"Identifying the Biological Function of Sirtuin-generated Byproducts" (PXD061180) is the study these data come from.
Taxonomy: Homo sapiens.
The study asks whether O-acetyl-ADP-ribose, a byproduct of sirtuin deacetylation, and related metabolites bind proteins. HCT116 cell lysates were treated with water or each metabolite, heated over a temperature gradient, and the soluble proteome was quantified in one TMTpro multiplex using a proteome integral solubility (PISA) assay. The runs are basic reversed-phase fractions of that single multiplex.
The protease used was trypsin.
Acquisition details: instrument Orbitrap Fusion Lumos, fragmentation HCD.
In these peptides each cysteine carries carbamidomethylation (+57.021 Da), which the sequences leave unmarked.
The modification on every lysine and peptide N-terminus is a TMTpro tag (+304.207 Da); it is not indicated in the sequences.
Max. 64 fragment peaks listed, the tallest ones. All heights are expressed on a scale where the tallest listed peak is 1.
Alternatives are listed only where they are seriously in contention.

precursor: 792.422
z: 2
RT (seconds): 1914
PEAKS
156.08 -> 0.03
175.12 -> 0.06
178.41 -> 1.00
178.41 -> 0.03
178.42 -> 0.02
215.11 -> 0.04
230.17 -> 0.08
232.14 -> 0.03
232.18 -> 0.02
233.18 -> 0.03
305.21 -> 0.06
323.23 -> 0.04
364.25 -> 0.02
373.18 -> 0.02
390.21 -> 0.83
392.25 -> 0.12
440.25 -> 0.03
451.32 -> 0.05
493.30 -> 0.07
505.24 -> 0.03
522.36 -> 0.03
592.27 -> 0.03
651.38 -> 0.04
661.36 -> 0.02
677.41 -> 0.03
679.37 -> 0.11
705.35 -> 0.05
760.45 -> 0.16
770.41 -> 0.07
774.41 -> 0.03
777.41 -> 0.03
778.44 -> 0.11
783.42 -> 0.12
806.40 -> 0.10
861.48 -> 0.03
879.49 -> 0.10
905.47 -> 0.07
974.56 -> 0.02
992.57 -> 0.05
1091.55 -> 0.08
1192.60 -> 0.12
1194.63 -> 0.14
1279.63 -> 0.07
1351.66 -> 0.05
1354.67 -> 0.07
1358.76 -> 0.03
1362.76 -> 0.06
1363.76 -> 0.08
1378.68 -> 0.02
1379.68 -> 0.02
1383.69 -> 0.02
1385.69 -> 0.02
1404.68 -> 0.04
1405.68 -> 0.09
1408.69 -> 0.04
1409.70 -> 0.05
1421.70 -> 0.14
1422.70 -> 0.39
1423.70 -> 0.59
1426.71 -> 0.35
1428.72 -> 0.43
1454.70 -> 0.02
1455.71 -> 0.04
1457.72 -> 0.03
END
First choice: STWVTLSDGTGR, 99%
PTMs: only the fixed ones | Explained intensity: 36% | Bonds covered: 10 of 11 | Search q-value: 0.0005 | Protein: NudC domain-containing protein 1 (NUDCD1, Q96RS6) | Position in protein: 124-135 | Taxon: Homo sapiens | Precursor neutral mass: 1582.829 Da | Cleavage: one end was not made by the enzyme
Peaks accounted for: 175.12 y(1), 232.14 y(2), 390.21 y(4), 505.24 y(5), 592.27 y(6), 705.35 y(7), 806.40 y(8), 905.47 y(9), 1091.55 y(10), 1192.60 y(11), 392.25 b(1), 493.30 b(2), 679.37 b(3), 778.44 b(4), 879.49 b(5), 992.57 b(6), 1194.63 b(8), 215.11 y(2)-NH3, 373.18 y(4)-NH3, 661.36 b(3)-H2O, 861.48 b(5)-H2O, 974.56 b(6)-H2O, 364.25 a(1), 651.38 a(3), 783.42 p-H2O 2+, 305.21 tag ion